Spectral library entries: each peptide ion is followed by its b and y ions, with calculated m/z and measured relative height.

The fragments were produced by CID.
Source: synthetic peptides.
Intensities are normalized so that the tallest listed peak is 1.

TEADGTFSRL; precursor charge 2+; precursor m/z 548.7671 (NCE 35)
peak_mz:231.098 | RelativeIntensity:0.485 | assignment:b2
peak_mz:288.203 | RelativeIntensity:0.051 | assignment:y2
peak_mz:302.135 | RelativeIntensity:0.133 | assignment:b3
peak_mz:312.179 | RelativeIntensity:0.002 | assignment:y5++
peak_mz:340.690 | RelativeIntensity:0.001 | assignment:y6++
peak_mz:375.235 | RelativeIntensity:0.132 | assignment:y3
peak_mz:398.203 | RelativeIntensity:0.002 | assignment:y7++
peak_mz:417.162 | RelativeIntensity:0.167 | assignment:b4
peak_mz:433.722 | RelativeIntensity:0.043 | assignment:y8++
peak_mz:474.183 | RelativeIntensity:0.202 | assignment:b5
peak_mz:483.220 | RelativeIntensity:0.412 | assignment:b9++
peak_mz:498.243 | RelativeIntensity:0.025 | assignment:y9++
peak_mz:522.303 | RelativeIntensity:0.289 | assignment:y4
peak_mz:575.231 | RelativeIntensity:0.060 | assignment:b6
peak_mz:623.351 | RelativeIntensity:0.096 | assignment:y5
peak_mz:680.373 | RelativeIntensity:0.307 | assignment:y6
peak_mz:722.299 | RelativeIntensity:0.041 | assignment:b7
peak_mz:795.400 | RelativeIntensity:0.317 | assignment:y7
peak_mz:809.331 | RelativeIntensity:0.019 | assignment:b8
peak_mz:866.437 | RelativeIntensity:1.000 | assignment:y8
peak_mz:965.432 | RelativeIntensity:0.015 | assignment:b9
peak_mz:995.479 | RelativeIntensity:0.010 | assignment:y9

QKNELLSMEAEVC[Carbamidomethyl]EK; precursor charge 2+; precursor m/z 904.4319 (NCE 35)
peak_mz:257.161 | RelativeIntensity:0.006 | assignment:b2
peak_mz:276.155 | RelativeIntensity:0.029 | assignment:y2
peak_mz:371.204 | RelativeIntensity:0.017 | assignment:b3
peak_mz:407.227 | RelativeIntensity:0.007 | assignment:b7++
peak_mz:432.692 | RelativeIntensity:0.007 | assignment:y7++
peak_mz:436.186 | RelativeIntensity:0.193 | assignment:y3
peak_mz:498.212 | RelativeIntensity:0.006 | assignment:y8++
peak_mz:500.246 | RelativeIntensity:0.019 | assignment:b4
peak_mz:535.254 | RelativeIntensity:0.199 | assignment:y4
peak_mz:537.268 | RelativeIntensity:0.023 | assignment:b9++
peak_mz:598.270 | RelativeIntensity:0.020 | assignment:y10++
peak_mz:613.330 | RelativeIntensity:0.014 | assignment:b5
peak_mz:637.308 | RelativeIntensity:0.005 | assignment:b11++
peak_mz:654.812 | RelativeIntensity:0.021 | assignment:y11++
peak_mz:664.297 | RelativeIntensity:0.132 | assignment:y5
peak_mz:719.334 | RelativeIntensity:0.022 | assignment:y12++
peak_mz:726.414 | RelativeIntensity:0.119 | assignment:b6
peak_mz:735.334 | RelativeIntensity:0.299 | assignment:y6
peak_mz:776.355 | RelativeIntensity:0.057 | assignment:y13++
peak_mz:813.446 | RelativeIntensity:0.055 | assignment:b7
peak_mz:831.379 | RelativeIntensity:0.100 | assignment:b14++
peak_mz:840.403 | RelativeIntensity:0.239 | assignment:y14++
peak_mz:864.377 | RelativeIntensity:0.376 | assignment:y7
peak_mz:944.487 | RelativeIntensity:0.077 | assignment:b8
peak_mz:995.417 | RelativeIntensity:0.243 | assignment:y8
peak_mz:1073.530 | RelativeIntensity:0.079 | assignment:b9
peak_mz:1082.449 | RelativeIntensity:1.000 | assignment:y9
peak_mz:1144.567 | RelativeIntensity:0.048 | assignment:b10
peak_mz:1195.533 | RelativeIntensity:0.516 | assignment:y10
peak_mz:1273.609 | RelativeIntensity:0.079 | assignment:b11
peak_mz:1308.617 | RelativeIntensity:0.229 | assignment:y11
peak_mz:1372.678 | RelativeIntensity:0.096 | assignment:b12
peak_mz:1437.660 | RelativeIntensity:0.061 | assignment:y12
peak_mz:1532.708 | RelativeIntensity:0.016 | assignment:b13
peak_mz:1551.703 | RelativeIntensity:0.216 | assignment:y13
peak_mz:1661.751 | RelativeIntensity:0.019 | assignment:b14
peak_mz:1679.798 | RelativeIntensity:0.002 | assignment:y14

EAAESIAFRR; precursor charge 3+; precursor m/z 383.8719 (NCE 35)
peak_mz:166.114 | RelativeIntensity:0.003 | assignment:y2++
peak_mz:175.119 | RelativeIntensity:0.100 | assignment:y1
peak_mz:201.087 | RelativeIntensity:0.099 | assignment:b2
peak_mz:239.648 | RelativeIntensity:0.021 | assignment:y3++
peak_mz:272.124 | RelativeIntensity:0.730 | assignment:b3
peak_mz:275.166 | RelativeIntensity:0.075 | assignment:y4++
peak_mz:331.220 | RelativeIntensity:0.060 | assignment:y2
peak_mz:331.708 | RelativeIntensity:0.075 | assignment:y5++
peak_mz:375.224 | RelativeIntensity:1.000 | assignment:y6++
peak_mz:401.167 | RelativeIntensity:0.055 | assignment:b4
peak_mz:439.746 | RelativeIntensity:0.198 | assignment:y7++
peak_mz:475.264 | RelativeIntensity:0.119 | assignment:y8++
peak_mz:478.288 | RelativeIntensity:0.408 | assignment:y3
peak_mz:488.199 | RelativeIntensity:0.029 | assignment:b5
peak_mz:488.248 | RelativeIntensity:0.029 | assignment:b9++
peak_mz:549.326 | RelativeIntensity:0.010 | assignment:y4
peak_mz:601.283 | RelativeIntensity:0.004 | assignment:b6
peak_mz:749.442 | RelativeIntensity:0.002 | assignment:y6
peak_mz:878.484 | RelativeIntensity:0.001 | assignment:y7

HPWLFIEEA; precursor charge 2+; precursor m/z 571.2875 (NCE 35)
peak_mz:219.098 | RelativeIntensity:0.045 | assignment:y2
peak_mz:235.119 | RelativeIntensity:0.019 | assignment:b2
peak_mz:341.179 | RelativeIntensity:0.017 | assignment:b5++
peak_mz:348.140 | RelativeIntensity:0.084 | assignment:y3
peak_mz:397.721 | RelativeIntensity:0.027 | assignment:b6++
peak_mz:421.198 | RelativeIntensity:0.008 | assignment:b3
peak_mz:461.224 | RelativeIntensity:0.048 | assignment:y4
peak_mz:462.242 | RelativeIntensity:0.133 | assignment:b7++
peak_mz:526.764 | RelativeIntensity:1.000 | assignment:b8++
peak_mz:534.282 | RelativeIntensity:0.053 | assignment:b4
peak_mz:608.293 | RelativeIntensity:0.076 | assignment:y5
peak_mz:681.351 | RelativeIntensity:0.077 | assignment:b5
peak_mz:721.377 | RelativeIntensity:0.019 | assignment:y6
peak_mz:794.435 | RelativeIntensity:0.267 | assignment:b6
peak_mz:907.456 | RelativeIntensity:0.013 | assignment:y7
peak_mz:923.477 | RelativeIntensity:0.246 | assignment:b7
peak_mz:1004.509 | RelativeIntensity:0.003 | assignment:y8
peak_mz:1052.520 | RelativeIntensity:0.038 | assignment:b8

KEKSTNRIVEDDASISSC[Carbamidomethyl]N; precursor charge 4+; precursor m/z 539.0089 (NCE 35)
peak_mz:158.429 | RelativeIntensity:0.001 | assignment:b4+++
peak_mz:192.111 | RelativeIntensity:0.005 | assignment:b5+++
peak_mz:193.624 | RelativeIntensity:0.001 | assignment:b3++
peak_mz:230.126 | RelativeIntensity:0.024 | assignment:b6+++
peak_mz:237.140 | RelativeIntensity:0.005 | assignment:b4++
peak_mz:258.145 | RelativeIntensity:0.030 | assignment:b2
peak_mz:282.159 | RelativeIntensity:0.011 | assignment:b7+++
peak_mz:293.091 | RelativeIntensity:0.325 | assignment:y2
peak_mz:344.685 | RelativeIntensity:0.007 | assignment:b6++
peak_mz:380.123 | RelativeIntensity:0.254 | assignment:y3
peak_mz:386.240 | RelativeIntensity:0.011 | assignment:b3
peak_mz:395.891 | RelativeIntensity:0.016 | assignment:b10+++
peak_mz:422.735 | RelativeIntensity:0.024 | assignment:b7++
peak_mz:434.233 | RelativeIntensity:0.031 | assignment:b11+++
peak_mz:467.155 | RelativeIntensity:0.563 | assignment:y4
peak_mz:472.576 | RelativeIntensity:0.156 | assignment:b12+++
peak_mz:479.277 | RelativeIntensity:0.281 | assignment:b8++
peak_mz:528.812 | RelativeIntensity:0.046 | assignment:b9++
peak_mz:574.320 | RelativeIntensity:0.022 | assignment:b5
peak_mz:580.240 | RelativeIntensity:0.198 | assignment:y5
peak_mz:620.981 | RelativeIntensity:1.000 | assignment:b17+++
peak_mz:632.630 | RelativeIntensity:0.032 | assignment:y17+++
peak_mz:650.846 | RelativeIntensity:0.048 | assignment:b11++
peak_mz:667.272 | RelativeIntensity:0.122 | assignment:y6
peak_mz:688.362 | RelativeIntensity:0.031 | assignment:b6
peak_mz:708.360 | RelativeIntensity:0.091 | assignment:b12++
peak_mz:733.333 | RelativeIntensity:0.013 | assignment:y13++
peak_mz:738.309 | RelativeIntensity:0.018 | assignment:y7
peak_mz:743.878 | RelativeIntensity:0.253 | assignment:b13++
peak_mz:787.394 | RelativeIntensity:0.775 | assignment:b14++
peak_mz:790.354 | RelativeIntensity:0.008 | assignment:y14++
peak_mz:843.936 | RelativeIntensity:0.357 | assignment:b15++
peak_mz:844.464 | RelativeIntensity:0.357 | assignment:b7
peak_mz:853.336 | RelativeIntensity:0.009 | assignment:y8
peak_mz:884.394 | RelativeIntensity:0.009 | assignment:y16++
peak_mz:887.453 | RelativeIntensity:0.146 | assignment:b16++
peak_mz:930.969 | RelativeIntensity:0.083 | assignment:b17++
peak_mz:948.442 | RelativeIntensity:0.006 | assignment:y17++
peak_mz:957.548 | RelativeIntensity:0.002 | assignment:b8
peak_mz:968.363 | RelativeIntensity:0.002 | assignment:y9
peak_mz:1010.984 | RelativeIntensity:0.001 | assignment:b18++
peak_mz:1056.616 | RelativeIntensity:0.001 | assignment:b9
peak_mz:1097.405 | RelativeIntensity:0.001 | assignment:y10
peak_mz:1415.713 | RelativeIntensity:0.001 | assignment:b12

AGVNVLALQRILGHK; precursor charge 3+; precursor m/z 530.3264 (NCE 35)
peak_mz:171.100 | RelativeIntensity:0.001 | assignment:y3++
peak_mz:227.642 | RelativeIntensity:0.003 | assignment:y4++
peak_mz:228.134 | RelativeIntensity:0.029 | assignment:b3
peak_mz:284.172 | RelativeIntensity:0.002 | assignment:y2
peak_mz:284.184 | RelativeIntensity:0.002 | assignment:y5++
peak_mz:341.193 | RelativeIntensity:0.010 | assignment:y3
peak_mz:342.177 | RelativeIntensity:0.033 | assignment:b4
peak_mz:362.235 | RelativeIntensity:0.009 | assignment:y6++
peak_mz:426.264 | RelativeIntensity:0.019 | assignment:y7++
peak_mz:441.246 | RelativeIntensity:0.071 | assignment:b5
peak_mz:454.277 | RelativeIntensity:0.023 | assignment:y4
peak_mz:482.806 | RelativeIntensity:0.077 | assignment:y8++
peak_mz:511.809 | RelativeIntensity:0.101 | assignment:b10++
peak_mz:554.330 | RelativeIntensity:0.033 | assignment:b6
peak_mz:567.361 | RelativeIntensity:0.013 | assignment:y5
peak_mz:568.351 | RelativeIntensity:0.012 | assignment:b11++
peak_mz:624.401 | RelativeIntensity:0.154 | assignment:y11++
peak_mz:624.893 | RelativeIntensity:0.120 | assignment:b12++
peak_mz:625.367 | RelativeIntensity:0.120 | assignment:b7
peak_mz:653.404 | RelativeIntensity:0.004 | assignment:b13++
peak_mz:681.422 | RelativeIntensity:1.000 | assignment:y12++
peak_mz:721.933 | RelativeIntensity:0.021 | assignment:b14++
peak_mz:723.462 | RelativeIntensity:0.004 | assignment:y6
peak_mz:730.957 | RelativeIntensity:0.098 | assignment:y13++
peak_mz:738.451 | RelativeIntensity:0.008 | assignment:b8
peak_mz:759.467 | RelativeIntensity:0.087 | assignment:y14++
peak_mz:851.521 | RelativeIntensity:0.002 | assignment:y7
peak_mz:866.509 | RelativeIntensity:0.002 | assignment:b9
peak_mz:964.605 | RelativeIntensity:0.001 | assignment:y8
peak_mz:1022.611 | RelativeIntensity:0.002 | assignment:b10
peak_mz:1035.642 | RelativeIntensity:0.001 | assignment:y9
peak_mz:1135.695 | RelativeIntensity:0.001 | assignment:b11
peak_mz:1148.726 | RelativeIntensity:0.001 | assignment:y10
peak_mz:1248.779 | RelativeIntensity:0.001 | assignment:b12
peak_mz:1305.800 | RelativeIntensity:0.001 | assignment:b13

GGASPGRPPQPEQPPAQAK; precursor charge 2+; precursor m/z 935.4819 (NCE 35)
peak_mz:273.119 | RelativeIntensity:0.006 | assignment:b4
peak_mz:346.208 | RelativeIntensity:0.021 | assignment:y3
peak_mz:370.172 | RelativeIntensity:0.008 | assignment:b5
peak_mz:417.246 | RelativeIntensity:0.009 | assignment:y4
peak_mz:483.256 | RelativeIntensity:0.096 | assignment:y9++
peak_mz:514.298 | RelativeIntensity:0.053 | assignment:y5
peak_mz:547.285 | RelativeIntensity:0.003 | assignment:y10++
peak_mz:566.281 | RelativeIntensity:0.013 | assignment:b12++
peak_mz:583.295 | RelativeIntensity:0.187 | assignment:b7
peak_mz:611.351 | RelativeIntensity:0.533 | assignment:y6
peak_mz:630.310 | RelativeIntensity:0.020 | assignment:b13++
peak_mz:644.338 | RelativeIntensity:0.017 | assignment:y12++
peak_mz:678.836 | RelativeIntensity:0.027 | assignment:b14++
peak_mz:680.347 | RelativeIntensity:0.017 | assignment:b8
peak_mz:722.389 | RelativeIntensity:0.112 | assignment:y13++
peak_mz:727.363 | RelativeIntensity:0.030 | assignment:b15++
peak_mz:739.410 | RelativeIntensity:0.031 | assignment:y7
peak_mz:777.400 | RelativeIntensity:0.002 | assignment:b9
peak_mz:799.426 | RelativeIntensity:0.338 | assignment:y15++
peak_mz:826.911 | RelativeIntensity:0.108 | assignment:b17++
peak_mz:842.942 | RelativeIntensity:0.073 | assignment:y16++
peak_mz:862.429 | RelativeIntensity:0.260 | assignment:b18++
peak_mz:868.452 | RelativeIntensity:0.021 | assignment:y8
peak_mz:878.460 | RelativeIntensity:0.064 | assignment:y17++
peak_mz:905.459 | RelativeIntensity:0.442 | assignment:b10
peak_mz:906.971 | RelativeIntensity:0.038 | assignment:y18++
peak_mz:965.505 | RelativeIntensity:0.258 | assignment:y9
peak_mz:1002.512 | RelativeIntensity:0.008 | assignment:b11
peak_mz:1093.564 | RelativeIntensity:0.008 | assignment:y10
peak_mz:1131.554 | RelativeIntensity:0.279 | assignment:b12
peak_mz:1190.616 | RelativeIntensity:0.015 | assignment:y11
peak_mz:1259.613 | RelativeIntensity:1.000 | assignment:b13
peak_mz:1287.669 | RelativeIntensity:0.319 | assignment:y12
peak_mz:1356.666 | RelativeIntensity:0.061 | assignment:b14
peak_mz:1453.718 | RelativeIntensity:0.010 | assignment:b15
peak_mz:1500.792 | RelativeIntensity:0.032 | assignment:y14
peak_mz:1524.755 | RelativeIntensity:0.065 | assignment:b16
peak_mz:1597.844 | RelativeIntensity:0.053 | assignment:y15
peak_mz:1652.814 | RelativeIntensity:0.028 | assignment:b17
peak_mz:1723.851 | RelativeIntensity:0.013 | assignment:b18